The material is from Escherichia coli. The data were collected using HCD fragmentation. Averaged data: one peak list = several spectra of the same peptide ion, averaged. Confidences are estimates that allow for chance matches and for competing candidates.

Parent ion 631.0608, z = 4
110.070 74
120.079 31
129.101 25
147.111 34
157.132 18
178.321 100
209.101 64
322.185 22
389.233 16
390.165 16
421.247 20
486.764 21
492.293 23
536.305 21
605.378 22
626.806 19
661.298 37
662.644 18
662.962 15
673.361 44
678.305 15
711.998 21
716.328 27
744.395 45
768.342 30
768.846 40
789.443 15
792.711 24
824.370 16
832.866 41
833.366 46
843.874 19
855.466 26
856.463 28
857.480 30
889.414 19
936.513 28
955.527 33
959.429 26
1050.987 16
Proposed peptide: HAIVAITEHMCDVDELAHFIEK
Probability correct: 0.99
Runners-up: none
PTMs: none; Formula: C111H173N29O34S2; Calculated monoisotopic mass: 2520.2141 Da; Share of listed intensity explained: 66%; Source protein: ATP-dependent 6-phosphofructokinase isozyme 1 (pfkA, P0A796); Position in protein: 216-237
Peak identities: 110.070 -> imm. H | 120.079 -> imm. F | 129.101 -> y1-18 | 147.111 -> y1 | 209.101 -> b2 | 322.185 -> b3 | 389.233 -> y3 | 421.247 -> b4 | 486.764 -> b9(2+) | 492.293 -> b5 | 536.305 -> y4 | 605.378 -> b6 | 626.806 -> p-17(4+) | 661.298 -> b12(2+) | 662.644 -> b18(3+) | 673.361 -> y5 | 744.395 -> y6 | 768.342 -> b14(2+) | 768.846 -> b14(2+) iso1 | 832.866 -> b15(2+) | 833.366 -> b15(2+) iso1 | 843.874 -> y14(2+) | 857.480 -> y7 | 889.414 -> b16(2+) | 1050.987 -> y18(2+)